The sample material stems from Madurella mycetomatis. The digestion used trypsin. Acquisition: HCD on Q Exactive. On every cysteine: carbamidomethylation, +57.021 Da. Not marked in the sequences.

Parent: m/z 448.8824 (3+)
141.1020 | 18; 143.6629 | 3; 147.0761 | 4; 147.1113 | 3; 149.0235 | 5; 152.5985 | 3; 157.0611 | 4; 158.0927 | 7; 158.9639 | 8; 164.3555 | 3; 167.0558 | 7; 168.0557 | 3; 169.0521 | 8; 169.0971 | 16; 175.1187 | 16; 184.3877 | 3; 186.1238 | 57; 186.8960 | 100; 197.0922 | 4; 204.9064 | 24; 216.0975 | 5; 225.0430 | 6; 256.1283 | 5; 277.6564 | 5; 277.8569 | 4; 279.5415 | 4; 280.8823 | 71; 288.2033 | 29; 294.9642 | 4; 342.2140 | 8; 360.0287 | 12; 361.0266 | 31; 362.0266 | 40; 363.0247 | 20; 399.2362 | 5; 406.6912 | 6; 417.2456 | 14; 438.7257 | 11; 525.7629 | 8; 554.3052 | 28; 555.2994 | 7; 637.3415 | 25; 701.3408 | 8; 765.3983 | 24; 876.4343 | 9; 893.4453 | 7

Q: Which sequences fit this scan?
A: NVSSQQM[Oxidation]HEIR
Posterior probability: 99%

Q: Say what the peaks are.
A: {"175.1187": "y_1", "288.2033": "y_2", "417.2456": "y_3", "554.3052": "y_4", "277.6564": "y_4^2+", "701.3408": "y_5", "158.0927": "y_1-NH3", "399.2362": "y_3-H2O", "637.3415": "y_5-CH4SO", "765.3983": "y_6-CH4SO", "406.6912": "y_6-NH3^2+", "197.0922": "b_2-NH3", "186.1238": "a_2"}